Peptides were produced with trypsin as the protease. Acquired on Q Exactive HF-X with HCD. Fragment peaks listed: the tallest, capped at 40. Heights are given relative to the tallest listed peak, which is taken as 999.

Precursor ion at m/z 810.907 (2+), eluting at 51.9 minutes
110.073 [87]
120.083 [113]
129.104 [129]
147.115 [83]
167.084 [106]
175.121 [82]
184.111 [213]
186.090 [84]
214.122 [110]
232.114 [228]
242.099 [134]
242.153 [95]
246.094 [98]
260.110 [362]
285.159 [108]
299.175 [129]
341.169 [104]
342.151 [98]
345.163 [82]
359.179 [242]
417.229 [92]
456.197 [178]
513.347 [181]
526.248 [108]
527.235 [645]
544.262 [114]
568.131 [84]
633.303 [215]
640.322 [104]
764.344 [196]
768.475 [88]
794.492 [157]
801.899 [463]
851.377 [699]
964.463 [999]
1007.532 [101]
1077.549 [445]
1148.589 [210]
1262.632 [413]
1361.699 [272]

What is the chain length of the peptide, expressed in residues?
14 residues long.

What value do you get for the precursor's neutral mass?
1619.799 Da. Working: subtract the proton mass 1.00728 from the m/z, then multiply by 2.

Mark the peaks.
175.121 = y1; 417.229 = y3; 633.303 = y5; 764.344 = y6; 851.377 = y7; 964.463 = y8; 1077.549 = y9; 1148.589 = y10; 1262.632 = y11; 1361.699 = y12; 260.110 = b2; 359.179 = b3; 544.262 = b5; 242.099 = b2-H2O; 341.169 = b3-H2O; 342.151 = b3-NH3; 456.197 = b4-NH3; 526.248 = b5-H2O; 527.235 = b5-NH3; 640.322 = b6-NH3; 232.114 = a2; 801.899 = p-H2O++; 186.090 = int(NA); 214.122 = int(VN); 285.159 = int(VNA); 299.175 = int(NAI); 345.163 = int(MVN)

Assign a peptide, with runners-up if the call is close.
- QMVNAILSMSENQR (0.99)

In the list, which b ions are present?
b2, b3 and b5.

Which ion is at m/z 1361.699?
m/z 1361.699 is labelled y12, which refers to the last 12 residues (VNAILSMSENQR), charge 1+.